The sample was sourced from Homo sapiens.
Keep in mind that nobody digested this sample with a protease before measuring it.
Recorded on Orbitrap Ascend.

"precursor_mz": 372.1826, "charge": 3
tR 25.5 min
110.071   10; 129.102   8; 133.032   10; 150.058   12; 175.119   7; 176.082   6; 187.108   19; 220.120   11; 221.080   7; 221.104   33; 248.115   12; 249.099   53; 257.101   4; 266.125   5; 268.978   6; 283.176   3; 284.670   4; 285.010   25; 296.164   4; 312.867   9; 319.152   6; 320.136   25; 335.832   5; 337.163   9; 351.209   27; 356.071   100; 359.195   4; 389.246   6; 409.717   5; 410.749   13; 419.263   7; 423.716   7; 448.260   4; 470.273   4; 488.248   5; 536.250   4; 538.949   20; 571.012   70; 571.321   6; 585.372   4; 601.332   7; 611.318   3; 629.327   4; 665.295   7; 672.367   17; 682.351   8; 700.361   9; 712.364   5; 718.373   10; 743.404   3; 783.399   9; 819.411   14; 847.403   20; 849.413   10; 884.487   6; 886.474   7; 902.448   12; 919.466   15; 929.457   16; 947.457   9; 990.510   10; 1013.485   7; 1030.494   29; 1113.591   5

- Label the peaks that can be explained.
  249.099 = b(2)-NH3, 320.136 = b(3)-NH3, 847.403 = b(7)-NH3, 150.058 = y(1), 248.115 = b(2)-H2O, 849.413 = y(7), 110.071 = imm H, 337.163 = b(3), 423.716 = b(7)-H2O(2+), 665.295 = y(5), 319.152 = b(3)-H2O, 266.125 = b(2), 536.250 = y(4), 359.195 = b(6)-H2O(2+), 470.273 = internal-ALER

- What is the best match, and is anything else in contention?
  QHALERETM
Certainty: high, 99%

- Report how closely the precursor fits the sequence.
  Against the calculated m/z of 372.1818, the error is +2.0 ppm.

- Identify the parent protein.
  tRNA wybutosine-synthesizing protein 3 homolog (TYW3, Q6IPR3), residues 193 to 201.